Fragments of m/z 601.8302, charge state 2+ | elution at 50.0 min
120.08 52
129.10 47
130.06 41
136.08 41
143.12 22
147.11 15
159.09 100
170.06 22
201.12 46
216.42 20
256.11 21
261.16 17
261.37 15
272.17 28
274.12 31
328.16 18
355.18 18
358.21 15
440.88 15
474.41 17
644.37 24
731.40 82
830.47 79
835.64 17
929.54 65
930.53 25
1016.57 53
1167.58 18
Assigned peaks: 159.09 (imm(W)) | 256.11 (b2-H2O) | 274.12 (b2) | 355.18 (b3-H2O) | 644.37 (y5) | 731.40 (y6) | 830.47 (y7) | 929.54 (y8) | 1016.57 (y9)
Suggested sequence: WSVVSNILER
Reliability: 0.99
Modifications: none
Theoretical neutral mass: 1201.6455 Da
Mass error: +0.3 ppm
Bond coverage: 5 of 9
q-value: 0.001

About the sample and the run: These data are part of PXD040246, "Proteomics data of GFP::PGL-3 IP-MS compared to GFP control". This sample is of Caenorhabditis elegans origin. Embryo extracts incubated with GFP-Trap beads, washed, boiled in SDS buffer, SDS-PAGE and in-gel digestion; nanoLC (C18, 73-min gradient) on Orbitrap Exploris 480 with FAIMS Pro (CV -45/-65), DDA, label-free quantification. Sample conditions: material: embryos; treatment: heat stress (26 °C); extract: GFP-Trap immunoprecipitation. Protease: trypsin. The mass spectrometer used was Orbitrap Exploris 480, with HCD as the fragmentation method.